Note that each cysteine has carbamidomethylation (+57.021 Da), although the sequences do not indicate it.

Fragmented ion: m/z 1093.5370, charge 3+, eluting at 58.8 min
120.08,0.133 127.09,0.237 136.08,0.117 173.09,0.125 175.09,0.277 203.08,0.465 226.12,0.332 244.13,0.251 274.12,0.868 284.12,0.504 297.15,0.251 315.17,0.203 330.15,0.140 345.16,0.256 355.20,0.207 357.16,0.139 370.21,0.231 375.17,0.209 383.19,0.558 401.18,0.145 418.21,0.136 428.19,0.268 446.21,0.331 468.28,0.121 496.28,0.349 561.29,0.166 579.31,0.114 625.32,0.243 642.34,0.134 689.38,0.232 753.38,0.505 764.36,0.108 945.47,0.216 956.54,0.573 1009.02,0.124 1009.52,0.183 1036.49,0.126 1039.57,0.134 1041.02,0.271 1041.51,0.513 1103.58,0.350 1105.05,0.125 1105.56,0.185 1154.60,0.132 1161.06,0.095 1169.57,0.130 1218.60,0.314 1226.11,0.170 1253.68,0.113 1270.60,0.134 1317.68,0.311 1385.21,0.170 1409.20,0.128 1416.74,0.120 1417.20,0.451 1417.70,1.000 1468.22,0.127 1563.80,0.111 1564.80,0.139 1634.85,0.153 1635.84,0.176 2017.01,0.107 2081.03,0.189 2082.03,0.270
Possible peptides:
  AMAATPADVIEQPDAYAFVVDM[Oxidation]PGIKGDEIK [0.99]
Calculated monoisotopic mass: 3277.5887 Da
Bond coverage: 17 of 30
Species: Brassica napus
Precursor neutral mass: 3277.589 Da
Fragment matches:
120.08 → immonium F
136.08 → immonium Y
173.09 → internal AT
175.09 → a_2
203.08 → b_2
226.12 → internal QP
244.13 → internal AAT
274.12 → b_3
284.12 → internal PAD
345.16 → b_4
375.17 → internal MAAT
383.19 → internal PADV
418.21 → a_5
428.19 → b_5-18
446.21 → b_5
496.28 → internal PADVI
561.29 → y_5
625.32 → internal PADVIE
689.38 → y_6
956.54 → y_9
1009.02 → y_19-64(2+)
1009.52 → y_19-64(2+)+i
1039.57 → y_10-64
1041.02 → y_19(2+)
1041.51 → y_19(2+)+i
1103.58 → y_10
1105.05 → y_20(2+)
1105.56 → y_20(2+)+i
1154.60 → y_11-64
1161.06 → y_21-17(2+)
1169.57 → y_21(2+)
1218.60 → y_11
1226.11 → y_22(2+)
1253.68 → y_12-64
1317.68 → y_12
1385.21 → y_26-64(2+)
1416.74 → y_13
1417.20 → y_26(2+)
1417.70 → y_26(2+)+i
1563.80 → y_14
1564.80 → y_14+i
1634.85 → y_15
2081.03 → y_19
2082.03 → y_19+i

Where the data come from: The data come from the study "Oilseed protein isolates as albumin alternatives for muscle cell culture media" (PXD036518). Recorded for this sample: organism: Brassica napus; material: rapeseed protein isolate; extract: alkaline extraction, acid precipitation, soluble at pH 7.2, ultrafiltration 3 kDa. The peptides result from digestion with trypsin. Note that the data were acquired on Orbitrap Exploris 480 with HCD fragmentation.